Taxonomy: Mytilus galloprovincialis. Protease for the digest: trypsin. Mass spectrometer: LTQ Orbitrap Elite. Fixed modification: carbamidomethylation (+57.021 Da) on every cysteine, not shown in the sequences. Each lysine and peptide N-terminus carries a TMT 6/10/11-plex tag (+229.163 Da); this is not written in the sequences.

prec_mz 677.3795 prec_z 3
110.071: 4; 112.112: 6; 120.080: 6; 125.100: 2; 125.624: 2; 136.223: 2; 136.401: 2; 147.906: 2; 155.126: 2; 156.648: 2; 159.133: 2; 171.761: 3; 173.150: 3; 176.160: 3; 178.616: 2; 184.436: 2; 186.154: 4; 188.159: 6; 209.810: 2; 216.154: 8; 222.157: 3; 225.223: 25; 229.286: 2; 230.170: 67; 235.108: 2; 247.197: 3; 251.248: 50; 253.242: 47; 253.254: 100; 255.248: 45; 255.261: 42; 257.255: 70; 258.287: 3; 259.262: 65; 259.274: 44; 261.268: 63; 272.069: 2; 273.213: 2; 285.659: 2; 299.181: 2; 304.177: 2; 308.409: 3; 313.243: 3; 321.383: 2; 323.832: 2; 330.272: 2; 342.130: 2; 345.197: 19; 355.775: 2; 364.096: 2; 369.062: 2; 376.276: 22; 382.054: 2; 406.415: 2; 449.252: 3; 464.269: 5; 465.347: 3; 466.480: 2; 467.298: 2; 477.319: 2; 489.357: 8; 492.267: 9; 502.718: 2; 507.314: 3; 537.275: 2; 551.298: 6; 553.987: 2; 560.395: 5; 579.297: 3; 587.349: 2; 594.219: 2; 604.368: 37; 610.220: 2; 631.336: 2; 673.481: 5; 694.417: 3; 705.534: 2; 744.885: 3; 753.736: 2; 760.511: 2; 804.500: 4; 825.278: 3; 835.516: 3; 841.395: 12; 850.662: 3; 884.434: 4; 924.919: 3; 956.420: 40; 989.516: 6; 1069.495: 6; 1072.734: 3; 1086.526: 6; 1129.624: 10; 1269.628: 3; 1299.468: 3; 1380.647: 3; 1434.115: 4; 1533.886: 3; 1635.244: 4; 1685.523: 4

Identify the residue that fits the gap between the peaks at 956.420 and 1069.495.
Gap 113.075: leucine or isoleucine (L/I), residue mass 113.084.

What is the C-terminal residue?
Lysine, written K.

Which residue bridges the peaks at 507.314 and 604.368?
Gap 97.054: proline (P), residue mass 97.053.

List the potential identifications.
DFSFDDLKPMK
Est. probability: 99%

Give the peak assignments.
y1: 376.276
y2: 507.314
y3: 604.368
b1: 345.197
b2: 492.267
b3: 579.297
b5: 841.395
b6: 956.420
b7: 1069.495
a2: 464.269
a3: 551.298
Imm-F: 120.080
cleaved tag: 230.170